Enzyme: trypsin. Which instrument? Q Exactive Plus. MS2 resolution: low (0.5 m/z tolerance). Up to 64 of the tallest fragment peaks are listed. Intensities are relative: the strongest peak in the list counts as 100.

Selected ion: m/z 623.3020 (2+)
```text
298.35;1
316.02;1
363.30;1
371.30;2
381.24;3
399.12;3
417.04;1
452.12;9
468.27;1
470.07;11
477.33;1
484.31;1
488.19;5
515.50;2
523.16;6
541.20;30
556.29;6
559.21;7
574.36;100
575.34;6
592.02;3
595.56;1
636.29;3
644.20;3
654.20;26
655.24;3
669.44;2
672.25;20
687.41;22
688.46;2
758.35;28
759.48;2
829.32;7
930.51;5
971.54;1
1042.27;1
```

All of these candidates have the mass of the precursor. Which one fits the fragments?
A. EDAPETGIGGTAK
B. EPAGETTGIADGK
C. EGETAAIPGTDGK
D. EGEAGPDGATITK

The peptide is EGETAAIPGTDGK (C). Compare the matched b and y ions: 4 for A, 5 for B, 12 for C and 4 for D.

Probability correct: 99%
Interpreted peaks: 574.36 is y6; 541.20 is b6-H2O; 758.35 is y8; 654.20 is b7-H2O; 687.41 is y7; 672.25 is b7; 470.07 is b5-H2O; 829.32 is y9; 559.21 is b6; 556.29 is y6-H2O; 575.34 is y6 M+1; 488.19 is b5; 930.51 is y10; 399.12 is b4-H2O; 655.24 is b7-H2O M+1; 669.44 is y7-H2O; 688.46 is y7 M+1; 759.48 is y8 M+1